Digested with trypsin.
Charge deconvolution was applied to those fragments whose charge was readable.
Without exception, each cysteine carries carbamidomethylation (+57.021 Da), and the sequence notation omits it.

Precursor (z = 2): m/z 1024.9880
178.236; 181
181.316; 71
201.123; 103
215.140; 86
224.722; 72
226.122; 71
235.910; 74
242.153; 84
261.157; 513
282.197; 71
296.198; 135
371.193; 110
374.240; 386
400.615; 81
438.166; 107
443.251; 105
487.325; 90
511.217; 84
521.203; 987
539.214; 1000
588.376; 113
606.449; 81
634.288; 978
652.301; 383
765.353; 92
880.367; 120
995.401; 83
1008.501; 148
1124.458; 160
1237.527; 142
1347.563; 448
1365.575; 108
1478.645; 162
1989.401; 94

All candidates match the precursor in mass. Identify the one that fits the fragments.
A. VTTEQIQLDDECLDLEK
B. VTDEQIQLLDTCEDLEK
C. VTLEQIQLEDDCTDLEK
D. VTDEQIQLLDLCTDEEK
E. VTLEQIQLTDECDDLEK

Final answer: C, VTLEQIQLEDDCTDLEK. In terms of matched b and y ions, the counts are 1 for A, 1 for B, 9 for C, 1 for D and 6 for E.

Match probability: 0.99
Fragment annotation:
- 201.123: b2
- 296.198: b3-H2O
- 371.193: internal-LEQ
- 443.251: b4
- 765.353: y6
- 880.367: y7
- 995.401: y8
- 1124.458: y9
- 1237.527: y10
- 1347.563: y11-H2O
- 1365.575: y11
- 1478.645: y12